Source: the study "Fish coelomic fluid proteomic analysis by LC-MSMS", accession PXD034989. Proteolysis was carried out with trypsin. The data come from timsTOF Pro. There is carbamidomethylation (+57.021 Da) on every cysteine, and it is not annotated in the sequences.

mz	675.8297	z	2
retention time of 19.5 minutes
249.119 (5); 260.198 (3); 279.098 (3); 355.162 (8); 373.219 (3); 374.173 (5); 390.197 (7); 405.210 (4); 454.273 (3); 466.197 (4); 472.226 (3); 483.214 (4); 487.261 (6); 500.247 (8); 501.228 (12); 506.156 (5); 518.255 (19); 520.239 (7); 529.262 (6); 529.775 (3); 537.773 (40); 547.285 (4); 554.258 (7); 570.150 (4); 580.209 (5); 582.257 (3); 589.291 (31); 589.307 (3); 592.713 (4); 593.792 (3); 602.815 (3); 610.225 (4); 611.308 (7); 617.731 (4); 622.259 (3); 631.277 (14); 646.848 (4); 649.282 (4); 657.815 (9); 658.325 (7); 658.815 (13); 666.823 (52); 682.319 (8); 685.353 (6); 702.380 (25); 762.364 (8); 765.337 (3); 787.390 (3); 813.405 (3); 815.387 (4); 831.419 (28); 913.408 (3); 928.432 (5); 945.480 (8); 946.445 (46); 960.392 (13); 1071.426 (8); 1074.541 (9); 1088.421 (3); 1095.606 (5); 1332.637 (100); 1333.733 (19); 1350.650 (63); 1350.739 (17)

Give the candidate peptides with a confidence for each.
EFKDELAQNEK
Estimated confidence: 99%

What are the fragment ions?
249.12: a2+
390.20: y3+
405.21: b3+
472.23: b8-H2O++
500.25: y4-H2O+
501.23: y4-NH3+
518.26: y4+
520.24: b4+
529.26: y9-NH3++
537.77: y9++
589.29: y5+
611.31: y10++
649.28: b5+
666.82: prec-H2O++
685.35: y6-NH3+
702.38: y6+
762.36: b6+
813.41: y7-H2O+
815.39: b7-H2O+
831.42: y7+
928.43: y8-H2O+
946.45: y8+
1074.54: y9+
1350.65: prec+

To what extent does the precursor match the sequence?
theoretical_mz=675.8304; error=-1.1 ppm.